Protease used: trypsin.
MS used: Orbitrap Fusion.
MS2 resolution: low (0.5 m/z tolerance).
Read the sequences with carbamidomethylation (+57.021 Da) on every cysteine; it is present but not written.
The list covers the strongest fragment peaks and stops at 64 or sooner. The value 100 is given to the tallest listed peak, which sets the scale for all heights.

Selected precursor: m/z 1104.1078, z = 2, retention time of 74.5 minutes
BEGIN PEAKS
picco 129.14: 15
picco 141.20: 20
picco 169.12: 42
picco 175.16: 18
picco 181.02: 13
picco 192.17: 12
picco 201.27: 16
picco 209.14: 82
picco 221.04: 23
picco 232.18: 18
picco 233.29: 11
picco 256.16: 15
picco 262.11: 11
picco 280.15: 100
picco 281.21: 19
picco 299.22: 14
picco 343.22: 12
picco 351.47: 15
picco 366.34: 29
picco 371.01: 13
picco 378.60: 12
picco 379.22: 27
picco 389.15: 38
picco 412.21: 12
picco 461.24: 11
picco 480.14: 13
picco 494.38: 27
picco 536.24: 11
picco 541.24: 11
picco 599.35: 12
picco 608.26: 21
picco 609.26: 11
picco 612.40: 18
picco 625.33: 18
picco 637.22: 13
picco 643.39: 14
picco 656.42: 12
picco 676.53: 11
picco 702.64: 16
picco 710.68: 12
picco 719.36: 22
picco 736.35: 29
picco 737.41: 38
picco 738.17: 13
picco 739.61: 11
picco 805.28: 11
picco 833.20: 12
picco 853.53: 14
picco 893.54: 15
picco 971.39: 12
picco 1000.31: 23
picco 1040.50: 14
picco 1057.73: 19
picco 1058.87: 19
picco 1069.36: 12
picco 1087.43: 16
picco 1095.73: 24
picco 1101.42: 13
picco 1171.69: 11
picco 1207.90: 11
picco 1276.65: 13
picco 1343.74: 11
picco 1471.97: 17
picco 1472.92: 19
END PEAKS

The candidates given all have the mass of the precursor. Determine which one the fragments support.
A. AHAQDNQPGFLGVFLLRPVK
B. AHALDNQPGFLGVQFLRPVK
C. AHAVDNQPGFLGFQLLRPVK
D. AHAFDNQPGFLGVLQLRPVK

AHAVDNQPGFLGFQLLRPVK, candidate C.

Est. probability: 99%
Matched peaks: y1-H2O (129.14), b2 (209.14), b3-H2O (262.11), b3 (280.15), y3 (343.22), b4 (379.22), b5 (494.38), b6 (608.26), y5 (612.40), b7-NH3 (719.36), b7 (736.35), y7 (853.53), y18++ (1000.31), y9 (1057.73), y13 (1471.97), y13 13C (1472.92)